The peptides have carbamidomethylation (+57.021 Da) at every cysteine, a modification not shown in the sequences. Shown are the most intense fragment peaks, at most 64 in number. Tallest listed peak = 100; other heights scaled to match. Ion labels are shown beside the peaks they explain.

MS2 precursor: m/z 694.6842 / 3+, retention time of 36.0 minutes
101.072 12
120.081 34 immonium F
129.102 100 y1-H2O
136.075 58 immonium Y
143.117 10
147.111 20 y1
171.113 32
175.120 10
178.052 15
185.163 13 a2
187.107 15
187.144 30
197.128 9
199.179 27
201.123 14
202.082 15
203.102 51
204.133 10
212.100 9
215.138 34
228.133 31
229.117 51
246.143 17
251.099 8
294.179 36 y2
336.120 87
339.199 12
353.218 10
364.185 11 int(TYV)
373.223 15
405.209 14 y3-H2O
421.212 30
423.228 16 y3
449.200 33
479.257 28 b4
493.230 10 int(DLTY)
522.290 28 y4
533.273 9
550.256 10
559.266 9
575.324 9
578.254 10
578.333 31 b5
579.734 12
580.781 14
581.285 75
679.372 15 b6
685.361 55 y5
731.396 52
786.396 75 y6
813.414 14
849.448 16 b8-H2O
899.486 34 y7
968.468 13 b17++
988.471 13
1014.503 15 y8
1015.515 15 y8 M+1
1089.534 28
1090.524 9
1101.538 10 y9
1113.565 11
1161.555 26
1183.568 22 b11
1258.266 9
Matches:
- LVHEVTTSNSDLTYVEFK | near certain, 99%
Mass error: -0.4 ppm; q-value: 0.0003; From protein: 5-deoxy-glucuronate isomerase (iolB, P42413); Location: 19-36; Order not fixed by the main ion series: L1-E4, T7-N9

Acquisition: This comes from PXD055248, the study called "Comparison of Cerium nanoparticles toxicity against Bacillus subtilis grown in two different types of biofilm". The sample analysed here came from Bacillus subtilis. Sample conditions: strain: NCIB3610. The proteins were cleaved with trypsin. MS instrument: Q Exactive.